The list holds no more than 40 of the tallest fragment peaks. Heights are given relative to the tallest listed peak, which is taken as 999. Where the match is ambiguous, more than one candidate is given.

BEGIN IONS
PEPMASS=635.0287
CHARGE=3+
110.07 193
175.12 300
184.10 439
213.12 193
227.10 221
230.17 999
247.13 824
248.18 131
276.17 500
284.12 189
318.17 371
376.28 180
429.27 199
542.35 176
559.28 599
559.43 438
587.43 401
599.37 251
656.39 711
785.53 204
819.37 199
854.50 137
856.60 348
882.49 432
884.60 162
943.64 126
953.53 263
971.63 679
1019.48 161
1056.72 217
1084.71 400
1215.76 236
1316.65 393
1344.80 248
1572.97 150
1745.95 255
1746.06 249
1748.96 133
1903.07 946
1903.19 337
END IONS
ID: [TMT6plex]-K[TMT6plex]PTVSIMEPGETR (firm)
Matched intensity: 59% | Cleavages seen: 9 of 12 | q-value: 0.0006 | Protein: Tripartite motif-containing protein 29 (TRIM29, Q14134) | Location: 137-149 | Observed mass: 1902.064 Da | Residues whose order the peaks leave open: P2-T3, P9-E11
Ions assigned:
m/z 175.12: y(1)
m/z 230.17: whole tag
m/z 276.17: y(2)
m/z 284.12: EPG internal
m/z 559.28: y(5)
m/z 559.43: a(1)
m/z 587.43: b(1)
m/z 599.37: b(7)-H2O 2+
m/z 785.53: b(3)
m/z 819.37: y(7)
m/z 856.60: a(4)
m/z 884.60: b(4)
m/z 943.64: a(5)
m/z 971.63: b(5)
m/z 1019.48: y(9)
m/z 1056.72: a(6)
m/z 1084.71: b(6)
m/z 1215.76: b(7)
m/z 1316.65: y(12)
m/z 1344.80: b(8)
m/z 1903.07: precursor

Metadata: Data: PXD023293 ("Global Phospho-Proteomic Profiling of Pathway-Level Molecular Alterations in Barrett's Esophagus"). In terms of species, the sample is from Homo sapiens. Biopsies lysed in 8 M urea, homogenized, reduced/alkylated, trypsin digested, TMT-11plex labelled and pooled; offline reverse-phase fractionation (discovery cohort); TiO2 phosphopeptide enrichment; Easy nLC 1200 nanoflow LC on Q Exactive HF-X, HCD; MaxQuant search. Experimental condition: material: esophageal biopsy; multiplexed: Barrett's esophagus, paired adjacent normal and non-Barrett's control biopsies. Proteolysis: trypsin. Acquisition instrument: Q Exactive HF-X. Multiply charged fragments may be listed at their singly charged m/z, since the data were charge-deconvoluted.